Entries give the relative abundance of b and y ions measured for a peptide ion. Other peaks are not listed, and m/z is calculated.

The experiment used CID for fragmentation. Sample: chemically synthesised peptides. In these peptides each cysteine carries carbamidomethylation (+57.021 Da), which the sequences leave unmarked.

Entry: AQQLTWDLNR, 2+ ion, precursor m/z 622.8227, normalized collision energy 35
200.10 17 b2
289.16 14 y2
328.16 27 b3
402.25 17 y3
441.25 38 b4
517.27 54 y4
523.27 44 y8++
542.29 32 b5
587.30 3 y9++
703.35 75 y5
728.37 20 b6
804.40 100 y6
843.40 10 b7
917.48 55 y7
956.48 12 b8
1045.54 75 y8
1070.53 6 b9

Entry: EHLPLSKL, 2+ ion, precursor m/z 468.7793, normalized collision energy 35
260.20 1 y2
267.11 5 b2
347.23 2 y3
380.19 10 b3
403.23 4 b7++
404.26 3 y7++
460.31 100 y4
557.37 25 y5
590.33 1 b5
670.45 9 y6
677.36 2 b6
805.46 1 b7

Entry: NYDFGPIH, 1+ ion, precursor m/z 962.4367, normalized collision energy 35
366.21 23 y3
393.14 5 b3
423.24 37 y4
540.21 6 b4
570.30 100 y5
597.23 16 b5
685.33 32 y6
694.28 7 b6
807.37 43 b7
848.39 14 y7

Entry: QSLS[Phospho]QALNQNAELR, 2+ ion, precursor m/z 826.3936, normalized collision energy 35
288.20 20 y2
329.18 5 b3
417.25 22 y3
479.26 2 y8++
488.28 15 y4
496.18 2 b4
514.78 1 y9++
578.81 2 y10++
602.33 27 y5
624.24 3 b5
662.31 9 y11++
695.28 10 b6
718.85 3 y12++
730.38 32 y6
762.36 16 y13++
808.36 78 b7
844.43 100 y7
922.40 2 b8
957.51 51 y8
1028.55 41 y9
1050.46 3 b9
1156.61 6 y10
1164.50 5 b10
1235.54 2 b11
1323.61 5 y11
1364.58 6 b12
1436.69 1 y12
1477.67 7 b13

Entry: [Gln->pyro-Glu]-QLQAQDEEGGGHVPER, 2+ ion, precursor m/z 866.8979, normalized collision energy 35
353.18 22 b3
401.21 83 y3
404.71 1 y8++
424.22 9 b4
500.28 17 y4
533.75 2 y10++
552.28 4 b5
591.26 2 y11++
637.34 8 y5
655.29 4 y12++
667.30 8 b6
690.81 10 y13++
694.36 7 y6
715.32 3 b14++
751.38 6 y7
754.84 3 y14++
779.84 1 b15++
796.35 2 b7
808.41 29 y8
925.39 1 b8
937.45 17 y9
1066.49 24 y10
1181.52 24 y11
1233.51 38 b12
1309.58 5 y12
1332.58 100 b13
1380.61 4 y13
1558.68 6 b15

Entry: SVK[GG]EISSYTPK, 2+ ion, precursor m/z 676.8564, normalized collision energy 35
244.17 13 y2
345.21 10 y3
429.25 21 b3
508.28 4 y4
555.28 4 b9++
558.29 7 b4
583.81 100 y9++
595.31 12 y5
603.80 2 b10++
633.34 4 y10++
682.34 8 y6
758.40 5 b6
795.42 22 y7
845.44 2 b7
924.47 39 y8
1008.50 8 b8
1109.55 18 b9
1166.61 8 y9
1206.60 5 b10

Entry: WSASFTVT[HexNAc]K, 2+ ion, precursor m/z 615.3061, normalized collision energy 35
274.12 39 b2
326.18 4 y4++
345.16 6 b3
432.19 19 b4
443.23 1 y6++
451.24 29 y2
522.27 2 y8++
550.31 11 y3
579.26 12 b5
651.36 34 y4
680.30 9 b6
779.37 7 b7
798.42 28 y5
885.46 50 y6
956.49 100 y7
1043.53 21 y8
1083.50 3 b8